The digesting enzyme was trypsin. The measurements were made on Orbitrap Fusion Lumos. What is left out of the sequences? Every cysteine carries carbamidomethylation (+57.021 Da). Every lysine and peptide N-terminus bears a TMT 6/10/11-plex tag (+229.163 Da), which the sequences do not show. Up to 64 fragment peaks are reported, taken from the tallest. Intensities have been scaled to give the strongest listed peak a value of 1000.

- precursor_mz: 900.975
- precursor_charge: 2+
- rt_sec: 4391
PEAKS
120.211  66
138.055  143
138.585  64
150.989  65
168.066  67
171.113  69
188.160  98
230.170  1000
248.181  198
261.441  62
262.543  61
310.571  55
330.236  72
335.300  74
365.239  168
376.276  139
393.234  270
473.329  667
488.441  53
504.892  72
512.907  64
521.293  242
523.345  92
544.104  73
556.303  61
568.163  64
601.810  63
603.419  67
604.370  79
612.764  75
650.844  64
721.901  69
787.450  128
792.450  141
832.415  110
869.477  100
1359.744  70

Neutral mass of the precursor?
The m/z less the proton mass (1.00728), all multiplied by 2, is 1799.935 Da.

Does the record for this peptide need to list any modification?
Yes, it carries oxidation on M3.

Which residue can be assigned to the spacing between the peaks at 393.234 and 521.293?
The distance between the peaks is 128.059, which fits the residue mass of glutamine (Q), 128.059.

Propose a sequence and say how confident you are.
YQM(+15.99)NNISTMPK
Reliability: 99%

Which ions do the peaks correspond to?
376.276 is y1 +K | 473.329 is y2 +P | 604.370 is y3 +M | 792.450 is y5 +ST | 393.234 is b1 +Y | 521.293 is b2 +Q | 832.415 is b5-CH4SO | 365.239 is a1 | 230.170 is cleaved tag